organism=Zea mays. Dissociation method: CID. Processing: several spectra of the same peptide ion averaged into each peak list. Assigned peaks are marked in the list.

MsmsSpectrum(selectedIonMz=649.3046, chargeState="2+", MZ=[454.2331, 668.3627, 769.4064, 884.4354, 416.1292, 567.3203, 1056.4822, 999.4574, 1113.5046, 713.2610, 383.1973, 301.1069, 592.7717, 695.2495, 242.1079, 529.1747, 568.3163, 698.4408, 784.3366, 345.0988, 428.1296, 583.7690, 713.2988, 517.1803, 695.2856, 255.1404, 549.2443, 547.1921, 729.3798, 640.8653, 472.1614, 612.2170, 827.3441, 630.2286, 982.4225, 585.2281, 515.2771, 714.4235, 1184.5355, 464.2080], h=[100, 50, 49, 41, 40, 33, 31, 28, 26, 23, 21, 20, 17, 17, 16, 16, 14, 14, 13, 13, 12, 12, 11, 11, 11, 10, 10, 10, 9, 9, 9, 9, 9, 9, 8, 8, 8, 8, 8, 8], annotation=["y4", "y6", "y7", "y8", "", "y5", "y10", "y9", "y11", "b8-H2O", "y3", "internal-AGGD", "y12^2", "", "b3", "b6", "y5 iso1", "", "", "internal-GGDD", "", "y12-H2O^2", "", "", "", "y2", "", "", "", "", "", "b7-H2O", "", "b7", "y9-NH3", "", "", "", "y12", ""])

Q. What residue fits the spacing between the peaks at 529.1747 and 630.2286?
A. Here the gap is 101.0539, a match for threonine (T) with its residue mass of 101.0477.

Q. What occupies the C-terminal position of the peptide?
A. H, that is, histidine.

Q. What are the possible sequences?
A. (ac)-AAGGDDTTIAQVH (high)

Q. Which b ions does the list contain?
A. b3, b6 and b7.

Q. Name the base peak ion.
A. At m/z 454.2331: y4, corresponding to the last 4 residues (AQVH), charge 1+.

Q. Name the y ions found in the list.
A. y2, y3, y4, y5, y6, y7, y8, y9, y10, y11 and y12.

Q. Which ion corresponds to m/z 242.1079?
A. Peak at m/z 242.1079, assigned b3: the first 3 residues (AAG), charge 1+.